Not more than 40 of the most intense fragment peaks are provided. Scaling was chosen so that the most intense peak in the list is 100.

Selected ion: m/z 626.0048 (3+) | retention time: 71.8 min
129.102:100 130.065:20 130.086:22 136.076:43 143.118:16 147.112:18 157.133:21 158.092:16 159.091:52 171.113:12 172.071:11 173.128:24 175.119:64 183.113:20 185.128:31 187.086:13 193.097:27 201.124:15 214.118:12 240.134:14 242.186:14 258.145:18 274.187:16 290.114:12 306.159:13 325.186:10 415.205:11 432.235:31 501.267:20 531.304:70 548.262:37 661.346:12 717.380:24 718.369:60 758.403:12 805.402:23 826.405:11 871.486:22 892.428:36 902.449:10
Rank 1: SGLLKGDSILSSGLNQMR
Assignment confidence: 99%
Other contenders: n/a
Molecular formula: C78H138N24O27S | Monoisotopic mass: 1874.9884 Da | Source protein: Flagellar hook-associated protein 2 (BG04_2095, A0A0B6AD85)
Fragment ions: 175.119 [y1]; 718.369 [y6]; 548.262 [y4]; 892.428 [y8]; 805.402 [y7]; 871.486 [b9]; 258.145 [b3]; 158.092 [y1-17]; 240.134 [b3-18]; 306.159 [y2]; 661.346 [y5]; 758.403 [b8]

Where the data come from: The sample was taken from Priestia megaterium NBRC 15308 = ATCC 14581. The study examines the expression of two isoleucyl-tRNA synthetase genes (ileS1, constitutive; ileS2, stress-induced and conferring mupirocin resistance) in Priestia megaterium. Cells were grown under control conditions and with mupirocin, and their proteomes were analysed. The sample: strain: NBRC 15308 (ATCC 14581). Enzyme used for proteolysis: trypsin. What were the spectra measured on? Q Exactive.